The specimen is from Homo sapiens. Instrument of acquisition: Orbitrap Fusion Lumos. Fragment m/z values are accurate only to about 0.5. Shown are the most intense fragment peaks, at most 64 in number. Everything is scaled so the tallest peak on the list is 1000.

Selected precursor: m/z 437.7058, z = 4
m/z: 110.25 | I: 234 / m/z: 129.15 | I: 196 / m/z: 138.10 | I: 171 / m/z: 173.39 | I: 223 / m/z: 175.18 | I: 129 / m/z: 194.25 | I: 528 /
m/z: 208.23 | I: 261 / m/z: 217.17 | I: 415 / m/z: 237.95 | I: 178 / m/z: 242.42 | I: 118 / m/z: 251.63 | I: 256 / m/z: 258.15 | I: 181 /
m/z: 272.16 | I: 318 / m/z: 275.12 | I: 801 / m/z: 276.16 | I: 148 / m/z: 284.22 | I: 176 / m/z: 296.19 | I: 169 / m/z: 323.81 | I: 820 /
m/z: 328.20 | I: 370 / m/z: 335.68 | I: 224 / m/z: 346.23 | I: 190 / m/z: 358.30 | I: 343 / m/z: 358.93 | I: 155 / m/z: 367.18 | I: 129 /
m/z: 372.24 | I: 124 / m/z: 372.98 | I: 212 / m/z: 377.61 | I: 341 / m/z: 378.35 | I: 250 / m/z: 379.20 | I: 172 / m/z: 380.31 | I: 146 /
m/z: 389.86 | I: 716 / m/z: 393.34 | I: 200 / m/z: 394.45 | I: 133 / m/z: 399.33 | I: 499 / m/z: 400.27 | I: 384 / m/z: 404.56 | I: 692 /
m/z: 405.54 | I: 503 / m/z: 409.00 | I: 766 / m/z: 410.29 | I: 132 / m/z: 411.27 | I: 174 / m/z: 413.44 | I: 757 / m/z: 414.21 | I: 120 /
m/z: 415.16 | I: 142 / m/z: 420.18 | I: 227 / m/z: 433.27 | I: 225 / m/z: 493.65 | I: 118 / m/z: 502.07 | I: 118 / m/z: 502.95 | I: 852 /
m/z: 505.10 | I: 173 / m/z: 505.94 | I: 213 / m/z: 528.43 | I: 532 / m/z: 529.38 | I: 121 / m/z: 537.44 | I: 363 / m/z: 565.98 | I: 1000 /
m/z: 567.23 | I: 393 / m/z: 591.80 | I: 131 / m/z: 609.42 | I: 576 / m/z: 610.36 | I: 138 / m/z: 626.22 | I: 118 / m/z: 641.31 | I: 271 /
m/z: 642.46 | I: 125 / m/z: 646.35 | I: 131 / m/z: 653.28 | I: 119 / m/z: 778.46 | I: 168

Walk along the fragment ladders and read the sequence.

The precursor has m/z 437.7058 and charge 4+, which gives a neutral mass of 1746.794 Da.

y series, reading in from the C-terminus, initial value water plus a proton (19.018):
y1 175.18: +156.16 = R
y2 272.16: +96.98 = P
y3 400.27: +128.11 = K/Q
y4 528.43: +128.16 = K/Q
y5 641.31: +112.88 = L/I
y6 778.46: +137.15 = H
Going from the last y ion to the whole peptide (MH+): 969.34 = unidentified residues

b series, N-terminal end first, starting from the mass of a proton (1.007):
b2 275.12: +274.11 = a gap consistent with C(+57.02) + N, or H + H
b3 346.23: +71.11 = A

Across the two ladders, b 346.23 to the complement of y 778.46: 624.12 = unidentified residues

These singly charged ions give only part of the sequence: <gap 274.11>A<gap 624.12>HL(K/Q)(K/Q)PR. L = Leu or Ile.

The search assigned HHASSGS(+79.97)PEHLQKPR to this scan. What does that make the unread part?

- HH: calculated 274.118, observed 274.11
- SSGS(+79.97)PE: calculated 624.179, observed 624.12
Its calculated mass is 1746.795 Da, and the precursor gives 1746.794.

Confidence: high
Competing matches: HHASS(+79.97)GSPEHLQKPR (very low)
Matched peaks under the best match:
b2++: 138.10
y1: 175.18
b4++: 217.17
y2: 272.16
b2: 275.12
b7-H3PO4++: 323.81
b3: 346.23
b8-H3PO4++: 372.24
y6++: 389.86
y3: 400.27
parent-H3PO4++++: 413.44
b4-H2O: 415.16
y8++: 502.95
y4: 528.43
y4 M+1: 529.38
y10-H3PO4++: 565.98
y11-H3PO4++: 609.42
y5: 641.31
y5 M+1: 642.46
y6: 778.46